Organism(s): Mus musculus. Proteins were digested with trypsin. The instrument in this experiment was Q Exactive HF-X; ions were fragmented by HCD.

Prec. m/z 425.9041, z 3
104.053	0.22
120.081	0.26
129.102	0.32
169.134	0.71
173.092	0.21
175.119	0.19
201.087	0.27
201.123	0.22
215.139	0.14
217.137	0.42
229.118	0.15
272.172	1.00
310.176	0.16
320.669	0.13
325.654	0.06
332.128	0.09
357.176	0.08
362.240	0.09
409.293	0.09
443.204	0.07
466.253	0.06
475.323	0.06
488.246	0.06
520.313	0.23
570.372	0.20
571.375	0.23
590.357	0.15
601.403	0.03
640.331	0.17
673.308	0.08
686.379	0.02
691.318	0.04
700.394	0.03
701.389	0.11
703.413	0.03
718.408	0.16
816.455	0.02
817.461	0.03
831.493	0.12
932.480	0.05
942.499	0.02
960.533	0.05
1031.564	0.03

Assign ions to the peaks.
[(362.24, "y3"), (475.32, "y4"), (590.36, "y5"), (718.41, "y6"), (831.49, "y7"), (960.53, "y8"), (1031.56, "y9"), (129.10, "y1-H2O"), (700.39, "y6-H2O"), (701.39, "y6-NH3"), (217.14, "a2"), (332.13, "internal-MAE"), (357.18, "internal-IQD"), (104.05, "imm. M")]

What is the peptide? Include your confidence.
LMAEIQDLKSK
How sure: 99%
Lower-ranked matches: none

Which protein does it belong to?
THO complex subunit 5 homolog (Thoc5, Q8BKT7), residues 65 to 75.

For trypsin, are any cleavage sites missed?
No cut occurred after K9, so the count is 1.

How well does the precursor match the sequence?
0.0 ppm, based on a calculated m/z of 425.9041.